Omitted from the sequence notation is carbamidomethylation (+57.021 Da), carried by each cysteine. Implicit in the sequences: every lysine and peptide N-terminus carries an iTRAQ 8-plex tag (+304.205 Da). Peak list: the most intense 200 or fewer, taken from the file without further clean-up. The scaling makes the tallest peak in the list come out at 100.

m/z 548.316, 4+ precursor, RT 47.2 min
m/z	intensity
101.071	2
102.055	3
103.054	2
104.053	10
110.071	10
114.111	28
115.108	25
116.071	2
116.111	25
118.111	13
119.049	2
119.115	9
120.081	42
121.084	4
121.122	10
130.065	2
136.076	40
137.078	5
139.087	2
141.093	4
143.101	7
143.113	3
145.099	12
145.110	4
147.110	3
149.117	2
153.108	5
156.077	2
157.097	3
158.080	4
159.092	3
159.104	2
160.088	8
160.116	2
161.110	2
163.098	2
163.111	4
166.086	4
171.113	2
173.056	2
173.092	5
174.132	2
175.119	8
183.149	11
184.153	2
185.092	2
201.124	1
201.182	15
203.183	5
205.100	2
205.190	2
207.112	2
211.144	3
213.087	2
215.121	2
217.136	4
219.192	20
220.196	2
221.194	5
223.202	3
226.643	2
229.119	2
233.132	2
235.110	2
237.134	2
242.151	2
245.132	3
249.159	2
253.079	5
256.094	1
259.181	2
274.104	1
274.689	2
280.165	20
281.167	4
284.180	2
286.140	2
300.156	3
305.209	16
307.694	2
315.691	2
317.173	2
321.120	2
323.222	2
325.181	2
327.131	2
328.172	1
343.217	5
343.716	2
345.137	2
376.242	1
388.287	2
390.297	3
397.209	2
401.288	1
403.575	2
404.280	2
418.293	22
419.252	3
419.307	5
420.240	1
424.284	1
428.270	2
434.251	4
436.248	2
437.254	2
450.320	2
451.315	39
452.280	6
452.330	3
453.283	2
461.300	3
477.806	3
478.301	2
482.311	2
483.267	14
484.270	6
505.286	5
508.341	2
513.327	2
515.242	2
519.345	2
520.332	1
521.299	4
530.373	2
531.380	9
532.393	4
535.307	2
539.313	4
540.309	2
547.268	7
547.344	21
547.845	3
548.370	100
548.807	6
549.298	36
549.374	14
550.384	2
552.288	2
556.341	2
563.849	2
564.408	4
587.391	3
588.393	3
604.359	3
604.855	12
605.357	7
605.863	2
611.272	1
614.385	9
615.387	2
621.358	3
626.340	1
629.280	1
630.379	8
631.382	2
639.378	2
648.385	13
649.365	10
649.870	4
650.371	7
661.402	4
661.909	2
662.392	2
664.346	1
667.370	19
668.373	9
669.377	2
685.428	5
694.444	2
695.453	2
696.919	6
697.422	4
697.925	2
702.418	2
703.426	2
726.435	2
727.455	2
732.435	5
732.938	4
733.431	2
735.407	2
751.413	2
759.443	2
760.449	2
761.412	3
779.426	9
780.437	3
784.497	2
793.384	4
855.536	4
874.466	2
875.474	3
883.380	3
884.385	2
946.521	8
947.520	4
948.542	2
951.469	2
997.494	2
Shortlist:
1. IETMLGDTAVAVHPK, 99%
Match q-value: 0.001; Protein: Valine--tRNA ligase (C7M84_003401, A0A423TN50); Protein positions: 325-339; Protein's organism: Penaeus vannamei; Residues the ladder does not order: E2-T3, L5-G6
Interpreted peaks: 102.055 -> Imm-E, 104.053 -> Imm-M, 110.071 -> Imm-H, 114.111 -> reporter ion, 115.108 -> reporter ion, 116.111 -> reporter ion, 118.111 -> reporter ion, 119.115 -> reporter ion, 121.122 -> reporter ion, 242.151 -> internal AVA, 256.094 -> internal GDT-18, 274.104 -> internal GDT, 274.689 -> y2^2, 286.140 -> internal LGD, 305.209 -> cleaved tag, 343.217 -> y3^2, 343.716 -> y3^2 iso1, 345.137 -> internal GDTA, 390.297 -> a1, 418.293 -> b1, 428.270 -> y5^2, 451.315 -> y1, 477.806 -> y6^2, 513.327 -> y7^2, 519.345 -> a2, 563.849 -> y8^2, 621.358 -> y9^2, 630.379 -> b3-18, 631.382 -> b3-18 iso1, 648.385 -> b3, 685.428 -> y3, 761.412 -> b4-18, 779.426 -> b4, 784.497 -> y4, 855.536 -> y5

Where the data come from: Biological source: Penaeus vannamei. Experimental condition: material: hepatopancreas; treatment: white spot syndrome virus infection; time: 12 h post infection. Digestion was done with trypsin. Spectra were acquired on Q Exactive HF.